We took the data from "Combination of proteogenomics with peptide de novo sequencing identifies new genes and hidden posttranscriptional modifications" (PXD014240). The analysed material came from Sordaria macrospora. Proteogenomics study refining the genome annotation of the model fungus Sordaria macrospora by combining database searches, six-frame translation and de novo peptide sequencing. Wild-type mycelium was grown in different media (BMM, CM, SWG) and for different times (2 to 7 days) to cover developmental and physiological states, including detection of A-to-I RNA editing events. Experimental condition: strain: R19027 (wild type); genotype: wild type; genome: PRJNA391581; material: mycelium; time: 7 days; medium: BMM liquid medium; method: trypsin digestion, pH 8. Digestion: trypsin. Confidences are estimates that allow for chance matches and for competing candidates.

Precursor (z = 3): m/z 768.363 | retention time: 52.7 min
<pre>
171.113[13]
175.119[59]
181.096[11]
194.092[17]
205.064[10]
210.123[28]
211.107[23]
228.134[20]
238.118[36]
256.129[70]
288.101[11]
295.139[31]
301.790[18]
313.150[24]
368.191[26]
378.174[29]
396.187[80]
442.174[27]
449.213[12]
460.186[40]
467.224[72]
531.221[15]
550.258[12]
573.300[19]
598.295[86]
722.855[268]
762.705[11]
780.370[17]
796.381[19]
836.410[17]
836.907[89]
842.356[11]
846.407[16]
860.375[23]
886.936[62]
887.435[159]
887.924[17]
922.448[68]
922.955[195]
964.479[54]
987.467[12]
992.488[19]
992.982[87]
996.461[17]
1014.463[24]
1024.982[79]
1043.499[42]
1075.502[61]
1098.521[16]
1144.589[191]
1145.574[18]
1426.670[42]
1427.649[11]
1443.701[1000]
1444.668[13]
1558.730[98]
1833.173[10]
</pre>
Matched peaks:
- 175.119: y1
- 598.295: y4
- 1144.589: y8
- 1443.701: y11
- 1558.730: y12
- 836.410: y13++
- 886.936: y14++
- 922.448: y15++
- 256.129: b3
- 313.150: b4
- 460.186: b5
- 531.221: b6
- 860.375: b9
- 1426.670: y11-NH3
- 238.118: b3-H2O
- 295.139: b4-H2O
- 396.187: b5-CH4SO
- 442.174: b5-H2O
- 467.224: b6-CH4SO
- 796.381: b9-CH4SO
- 228.134: a3
- 205.064: int. GM(+15.99)
Best candidate: GPTGM(+15.99)ATLDPSDLNYRPYYR
Assignment confidence: almost certain, 99%
Mods: oxidation on M5
Formula: C101H151N27O33S
Monoisotopic mass: 2302.0688 Da
Intensity explained: 59%
Cleavages seen: 10 of 19
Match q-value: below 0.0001
From protein: Glycogen debranching enzyme (SMACR_01428, A0A8S8ZXT7)
Location: 1425-1444
Organism: Sordaria macrospora
Order taken from the database: G1-T3, P10-D12, L13-R16, P17-Y19